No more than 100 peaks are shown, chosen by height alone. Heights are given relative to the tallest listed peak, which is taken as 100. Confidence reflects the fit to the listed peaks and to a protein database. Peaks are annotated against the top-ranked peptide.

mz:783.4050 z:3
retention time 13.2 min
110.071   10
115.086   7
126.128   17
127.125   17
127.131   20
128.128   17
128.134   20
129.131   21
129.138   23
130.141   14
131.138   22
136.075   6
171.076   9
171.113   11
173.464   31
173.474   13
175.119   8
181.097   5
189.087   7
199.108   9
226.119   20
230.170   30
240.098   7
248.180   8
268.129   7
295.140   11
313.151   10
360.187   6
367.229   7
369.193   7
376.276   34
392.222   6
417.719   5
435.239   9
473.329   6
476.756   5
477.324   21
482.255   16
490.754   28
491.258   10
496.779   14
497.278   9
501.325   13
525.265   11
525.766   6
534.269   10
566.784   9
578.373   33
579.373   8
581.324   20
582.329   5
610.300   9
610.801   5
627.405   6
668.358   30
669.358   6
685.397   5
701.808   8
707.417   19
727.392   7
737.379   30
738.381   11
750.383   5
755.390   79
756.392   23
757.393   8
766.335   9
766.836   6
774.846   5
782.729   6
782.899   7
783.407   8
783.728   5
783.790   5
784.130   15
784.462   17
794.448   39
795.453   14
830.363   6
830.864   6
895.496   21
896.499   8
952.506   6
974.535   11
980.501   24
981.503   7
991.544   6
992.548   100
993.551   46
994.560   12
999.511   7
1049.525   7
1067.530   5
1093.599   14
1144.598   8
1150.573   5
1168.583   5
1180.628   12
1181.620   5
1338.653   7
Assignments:
y1: 376.28
y2: 477.32
y3: 578.37
y4: 707.42
y5: 794.45
y6: 895.50
y7: 992.55
y7²⁺: 496.78
y8: 1093.60
y9: 1180.63
b1: 367.23
b2: 482.26
b3: 581.32
b4: 668.36
b5: 755.39
b7: 980.50
b7²⁺: 490.75
b8: 1067.53
b8²⁺: 534.27
b9: 1168.58
y7-H2O: 974.54
b5-H2O: 737.38
b5-H2O²⁺: 369.19
b6-H2O²⁺: 417.72
b8-H2O: 1049.53
b8-H2O²⁺: 525.27
b9-H2O: 1150.57
b11-H2O: 1338.65
a5: 727.39
a7: 952.51
prec³⁺: 783.41
int ST-H2O: 171.08
int TP-CO: 171.11
int TP-H2O: 181.10
int ST: 189.09
int TP: 199.11
int PQ: 226.12
int SPQ-H2O: 295.14
int SPQ: 313.15
Imm-H: 110.07
whole tag: 230.17
reporter ion: 126.13
reporter ion: 127.13
reporter ion: 127.13
reporter ion: 128.13
reporter ion: 128.13
reporter ion: 129.13
reporter ion: 129.14
reporter ion: 130.14
reporter ion: 131.14
b7²⁺ iso1: 491.26
y7²⁺ iso1: 497.28
b8-H2O²⁺ iso1: 525.77
y3 iso1: 579.37
b3 iso1: 582.33
b4 iso1: 669.36
b5-H2O iso1: 738.38
b5 iso1: 756.39
b5 iso2: 757.39
y5 iso1: 795.45
y6 iso1: 896.50
b7 iso1: 981.50
y7 iso1: 993.55
y7 iso2: 994.56
Proposed sequence: (tmt)-HDVSSPQSTSTPTSETTK(tmt) [very strong, 99%]
Molecular formula: C92[13C]8H164N24[15N]2O38; Theoretical neutral mass: 2347.1909 Da; Precursor error: +1.0 ppm; Matched intensity: 79%; Bond coverage: 16 of 17; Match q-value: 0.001; Organism: Chaetomium thermophilum; Observed mass: 2347.193 Da; Order not shown by the fragments: P6-Q7

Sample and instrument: Taxon: Thermochaetoides thermophila. Sample conditions: strain: CGMCC 3.17990; material: mycelium; medium: CCM medium; time: 3 days growth; temperature: 30, 50 and 55 °C mixed in one TMT set; fraction: 3. The protease used was trypsin. The measurements used Q Exactive Plus as the mass spectrometer and HCD for fragmentation.